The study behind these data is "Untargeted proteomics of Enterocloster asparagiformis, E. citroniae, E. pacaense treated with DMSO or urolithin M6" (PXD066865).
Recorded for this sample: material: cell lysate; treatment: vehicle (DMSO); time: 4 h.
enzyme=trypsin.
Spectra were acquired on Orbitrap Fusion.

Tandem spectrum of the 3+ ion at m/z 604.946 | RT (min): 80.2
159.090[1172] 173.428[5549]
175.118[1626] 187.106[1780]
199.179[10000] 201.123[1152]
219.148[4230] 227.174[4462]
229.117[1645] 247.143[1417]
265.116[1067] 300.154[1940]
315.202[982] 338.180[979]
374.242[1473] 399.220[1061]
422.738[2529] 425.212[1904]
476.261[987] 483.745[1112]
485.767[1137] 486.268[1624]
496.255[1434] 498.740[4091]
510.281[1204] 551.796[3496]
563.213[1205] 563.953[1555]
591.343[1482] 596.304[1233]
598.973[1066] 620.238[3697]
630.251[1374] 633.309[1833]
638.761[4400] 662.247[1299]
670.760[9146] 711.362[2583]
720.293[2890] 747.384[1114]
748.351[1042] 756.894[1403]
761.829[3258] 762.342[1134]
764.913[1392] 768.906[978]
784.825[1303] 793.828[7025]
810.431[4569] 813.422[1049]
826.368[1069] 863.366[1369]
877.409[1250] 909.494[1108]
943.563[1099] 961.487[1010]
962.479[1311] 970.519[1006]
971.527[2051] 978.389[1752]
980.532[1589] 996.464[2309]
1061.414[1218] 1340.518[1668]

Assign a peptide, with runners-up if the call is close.
LIFVTNM[Oxidation]DDDHASYR
Confidence: 0.99
Runners-up: none

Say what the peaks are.
mz,ion
175.118,y1
199.179,a2
201.123,VT internal
219.148,FV-CO internal
227.174,b2
247.143,FV internal
338.180,y2
374.242,b3
425.212,y3
496.255,y4
563.213,y9 2+
620.238,y10 2+
633.309,y5
638.761,y11-CH4SO 2+
662.247,y11-NH3 2+
670.760,y11 2+
720.293,y12 2+
761.829,y13-CH4SO 2+
784.825,y13-H2O 2+
793.828,y13 2+
863.366,y7
978.389,y8
1340.518,y11

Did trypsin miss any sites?
Zero.

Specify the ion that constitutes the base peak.
m/z 199.179: a2, the first 2 residues (LI), charge 1+, minus CO.